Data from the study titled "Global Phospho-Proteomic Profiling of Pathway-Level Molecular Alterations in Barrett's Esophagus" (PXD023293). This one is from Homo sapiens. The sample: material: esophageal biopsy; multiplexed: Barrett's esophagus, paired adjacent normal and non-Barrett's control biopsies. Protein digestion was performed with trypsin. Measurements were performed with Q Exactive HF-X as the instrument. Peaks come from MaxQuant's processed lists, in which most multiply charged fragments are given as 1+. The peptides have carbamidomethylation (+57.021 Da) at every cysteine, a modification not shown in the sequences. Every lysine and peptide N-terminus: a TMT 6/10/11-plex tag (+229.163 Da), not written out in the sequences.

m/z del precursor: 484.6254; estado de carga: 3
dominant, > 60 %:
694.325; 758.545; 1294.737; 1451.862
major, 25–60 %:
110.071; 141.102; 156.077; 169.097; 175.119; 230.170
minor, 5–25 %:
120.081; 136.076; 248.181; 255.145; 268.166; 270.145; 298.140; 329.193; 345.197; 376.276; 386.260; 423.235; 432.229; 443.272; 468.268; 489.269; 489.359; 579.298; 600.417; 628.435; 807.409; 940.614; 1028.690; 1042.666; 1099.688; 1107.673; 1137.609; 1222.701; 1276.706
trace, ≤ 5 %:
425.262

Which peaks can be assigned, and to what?
- 175.119: y(1) +R
- 758.545: y(4) +IIK
- 1107.673: y(7) +SFD
- 345.197: b(1) +D
- 432.229: b(2) +S
- 579.298: b(3) +F
- 694.325: b(4) +D
- 807.409: b(5) +I
- 628.435: y(3)-NH3
- 1451.862: prec
- 489.269: int(FDII)
- 120.081: Imm-F
- 230.170: intact tag

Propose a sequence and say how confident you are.
DSFDIIKR
How sure: high, 99%

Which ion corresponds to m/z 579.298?
The peak at m/z 579.298 belongs to b(3), i.e. the first 3 residues (DSF), charge 1+.